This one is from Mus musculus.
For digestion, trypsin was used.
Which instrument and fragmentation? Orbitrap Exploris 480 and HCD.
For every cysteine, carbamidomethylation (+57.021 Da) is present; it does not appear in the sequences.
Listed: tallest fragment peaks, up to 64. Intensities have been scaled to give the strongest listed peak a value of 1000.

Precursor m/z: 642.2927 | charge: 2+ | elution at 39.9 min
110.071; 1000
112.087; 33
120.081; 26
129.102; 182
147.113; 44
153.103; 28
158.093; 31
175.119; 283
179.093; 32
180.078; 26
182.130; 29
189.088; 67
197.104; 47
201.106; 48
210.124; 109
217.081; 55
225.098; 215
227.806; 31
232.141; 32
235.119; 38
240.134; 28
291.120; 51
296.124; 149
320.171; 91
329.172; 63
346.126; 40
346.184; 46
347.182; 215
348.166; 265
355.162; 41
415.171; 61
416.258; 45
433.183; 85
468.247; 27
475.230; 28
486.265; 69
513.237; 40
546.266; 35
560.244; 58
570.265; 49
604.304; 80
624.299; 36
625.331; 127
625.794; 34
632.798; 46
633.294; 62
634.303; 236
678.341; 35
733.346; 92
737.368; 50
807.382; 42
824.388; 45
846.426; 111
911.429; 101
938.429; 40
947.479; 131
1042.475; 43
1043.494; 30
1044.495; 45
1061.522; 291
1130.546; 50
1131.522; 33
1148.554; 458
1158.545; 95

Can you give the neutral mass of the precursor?
1282.571 Da, found by subtracting 1.00728 from the m/z and multiplying the difference by 2.

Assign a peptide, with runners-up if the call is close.
GSPMSSGGHPVDR
Match probability: 99%

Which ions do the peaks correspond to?
110.071 is Imm-H, 112.087 is Imm-R-NH3, 158.093 is y1-NH3, 175.119 is y1, 486.265 is y4, 570.265 is y11++, 633.294 is prec-H2O++, 737.368 is y7, 807.382 is y8-NH3, 911.429 is y9, 1042.475 is y10

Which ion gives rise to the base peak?
The peak at m/z 110.071 comes from Imm-H, that is, the immonium ion of histidine.

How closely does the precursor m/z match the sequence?
Compared with the calculated m/z (642.2935), the error amounts to -1.2 ppm.